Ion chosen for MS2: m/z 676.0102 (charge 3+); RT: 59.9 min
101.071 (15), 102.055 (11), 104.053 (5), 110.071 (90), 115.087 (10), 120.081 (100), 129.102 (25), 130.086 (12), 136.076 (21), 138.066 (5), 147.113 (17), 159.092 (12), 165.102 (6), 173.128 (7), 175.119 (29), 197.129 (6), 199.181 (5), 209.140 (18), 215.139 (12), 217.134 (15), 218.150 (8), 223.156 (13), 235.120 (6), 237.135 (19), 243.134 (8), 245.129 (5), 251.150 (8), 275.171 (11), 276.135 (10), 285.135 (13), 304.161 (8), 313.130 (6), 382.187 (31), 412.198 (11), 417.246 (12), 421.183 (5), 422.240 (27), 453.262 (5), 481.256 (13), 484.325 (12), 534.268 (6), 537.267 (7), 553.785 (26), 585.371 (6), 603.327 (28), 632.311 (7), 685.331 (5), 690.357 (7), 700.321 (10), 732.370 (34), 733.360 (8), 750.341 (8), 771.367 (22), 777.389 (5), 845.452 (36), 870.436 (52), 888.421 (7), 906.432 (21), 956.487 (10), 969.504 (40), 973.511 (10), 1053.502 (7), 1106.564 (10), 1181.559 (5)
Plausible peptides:
  GVPHGELSEFQLEWLER (99%)
Modifications: none | Mass error: +6.5 ppm | Intensity explained: 51% | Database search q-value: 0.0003 | Specificity: one end was not made by the enzyme | Stretches of unproven order: G1-L7
Ion assignments: imm. Q (101.071); imm. E (102.055); imm. H (110.071); imm. F (120.081); a2 (129.102); imm. W (159.092); y1 (175.119); internal VP (197.129); internal EL-CO (215.139); internal PH (235.120); internal EL (243.134); internal FQ (276.135); y2 (304.161); y3 (417.246); internal PHGE (421.183); internal PHGEL (534.268); y4 (603.327); b7 (690.357); y5 (732.370); b8 (777.389); y6 (845.452); b9-H2O (888.421); b9 (906.432); y7-NH3 (956.487); y7 (973.511); b10 (1053.502); b11 (1181.559)

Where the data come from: Digestion: trypsin. Fragmentation method: HCD.